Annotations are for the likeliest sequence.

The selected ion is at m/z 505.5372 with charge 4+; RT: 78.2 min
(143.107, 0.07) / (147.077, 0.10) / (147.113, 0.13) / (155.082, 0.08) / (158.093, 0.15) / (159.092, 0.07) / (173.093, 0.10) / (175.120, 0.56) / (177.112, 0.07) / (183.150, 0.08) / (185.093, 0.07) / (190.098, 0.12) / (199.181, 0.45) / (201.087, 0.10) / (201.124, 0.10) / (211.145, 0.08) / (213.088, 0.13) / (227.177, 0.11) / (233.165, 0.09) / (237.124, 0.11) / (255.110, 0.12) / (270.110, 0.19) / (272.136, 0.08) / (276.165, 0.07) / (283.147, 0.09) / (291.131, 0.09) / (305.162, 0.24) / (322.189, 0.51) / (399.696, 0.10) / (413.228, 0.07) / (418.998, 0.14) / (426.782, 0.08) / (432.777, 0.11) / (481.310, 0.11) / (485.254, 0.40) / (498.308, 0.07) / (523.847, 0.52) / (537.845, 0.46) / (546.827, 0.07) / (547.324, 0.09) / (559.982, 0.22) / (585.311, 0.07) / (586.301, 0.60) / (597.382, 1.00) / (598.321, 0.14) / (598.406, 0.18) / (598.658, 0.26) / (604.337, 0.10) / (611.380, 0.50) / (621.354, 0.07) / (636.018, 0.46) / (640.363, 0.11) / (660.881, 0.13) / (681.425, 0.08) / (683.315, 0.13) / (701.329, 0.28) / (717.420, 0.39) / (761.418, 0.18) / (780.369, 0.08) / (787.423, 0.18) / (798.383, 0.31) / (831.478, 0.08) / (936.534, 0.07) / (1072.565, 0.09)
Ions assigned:
175.120	y1 +R
322.189	y2 +F
485.254	y3 +Y
586.301	y4 +T
701.329	y5 +D
798.383	y6 +P
399.696	y6^2+
761.418	y12^2+
559.982	y13^3+ +R
598.321	y14^3+ +D
636.018	y15^3+ +I
227.177	b2 +LI
498.308	b4 +DR
432.777	b7^2+ +PIR
537.845	b9^2+ +PL
611.380	b10^2+ +F
717.420	b12^2+ +PD
158.093	y1-NH3
305.162	y2-NH3
683.315	y5-H2O
780.369	y6-H2O
199.181	a2
183.150	internal PI-CO
185.093	internal PD-CO
211.145	internal PI
213.088	internal PD
272.136	internal DR
598.658	y14^3+ M+1
Suggested sequence: LIDRPIRPLFPDTYFR
Assignment confidence: 0.99
PTMs: none | Precursor mass error: +4.7 ppm | Backbone bonds with an ion: 12 of 15 | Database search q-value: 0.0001 | Protein's organism: Kuenenia stuttgartiensis | Measured neutral mass: 2018.120 Da | Residues the ladder does not order: P5-R7, P8-L9

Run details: Species listed for the study: Candidatus Kuenenia stuttgartensis and Candidatus Brocadia sapporoensis. Sample conditions: material: enrichment culture biomass. The enzyme used for digestion was trypsin. Instrument: Q Exactive (fragmentation by HCD).